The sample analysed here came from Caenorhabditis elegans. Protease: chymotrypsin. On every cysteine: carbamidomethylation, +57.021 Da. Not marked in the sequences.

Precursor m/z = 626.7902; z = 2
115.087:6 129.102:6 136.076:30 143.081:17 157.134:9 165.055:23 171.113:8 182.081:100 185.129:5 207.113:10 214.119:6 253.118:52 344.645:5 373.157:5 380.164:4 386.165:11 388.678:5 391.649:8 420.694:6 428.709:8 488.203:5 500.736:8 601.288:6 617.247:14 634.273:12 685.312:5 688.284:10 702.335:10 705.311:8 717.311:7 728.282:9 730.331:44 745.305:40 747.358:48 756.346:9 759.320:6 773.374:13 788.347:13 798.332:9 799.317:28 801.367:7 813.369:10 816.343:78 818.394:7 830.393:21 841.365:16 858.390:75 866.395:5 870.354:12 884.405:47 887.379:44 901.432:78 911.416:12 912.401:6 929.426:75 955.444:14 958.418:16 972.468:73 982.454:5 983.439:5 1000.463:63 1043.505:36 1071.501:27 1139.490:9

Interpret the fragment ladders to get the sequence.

The neutral mass is 1251.566 Da for the 2+ precursor at m/z 626.7902.

Reading the y ions from the C-terminus, with water plus a proton (19.018) as the start:
y1 182.081: +163.063 = Y
y2 253.118: +71.037 = A
y? 1139.490: +886.372 = an unread stretch
How far from the last y ion to MH+? 113.08 = L/I

The b series is read from the N-terminus and starts from a proton (1.007):
b2 171.113: +170.106 = a gap, perhaps A + V, or G + L/I
b? 601.288: +430.175 = an unread stretch
b? 730.331: +129.043 = E
b? 858.390: +128.059 = Q
b? 929.426: +71.036 = A
b? 1000.463: +71.037 = A
b? 1071.501: +71.038 = A
From the last b ion to the whole peptide (MH+, less water): 163.06 = Y

Joining the ladders at b 171.113 and y 1139.490: 57.02 = G

These steps get as far as LG{430.175}EQAAAY, leaving the gaps open. Leu and Ile weigh the same, so both are written L.

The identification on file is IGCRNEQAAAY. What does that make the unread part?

C[+57.0215]RN weighs 430.175, for the gap of 430.175.
Calculated mass 1251.567 Da; observed 1251.566 Da.

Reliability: firm
Marked peaks: internal AA-CO = 115.087; immonium Y = 136.076; internal AA = 143.081; b2 = 171.113; y1 = 182.081; internal AAA = 214.119; y2 = 253.118; b7-H2O^2+ = 420.694; internal GCRN = 488.203; b9^2+ = 500.736; b5 = 601.288; a6 = 702.335; b6 = 730.331; a7 = 830.393; b7-NH3 = 841.365; b7 = 858.390; a8 = 901.432; b8-H2O = 911.416; b8-NH3 = 912.401; b8 = 929.426; a9 = 972.468; b9-H2O = 982.454; b9-NH3 = 983.439; b9 = 1000.463; a10 = 1043.505; b10 = 1071.501; y10 = 1139.490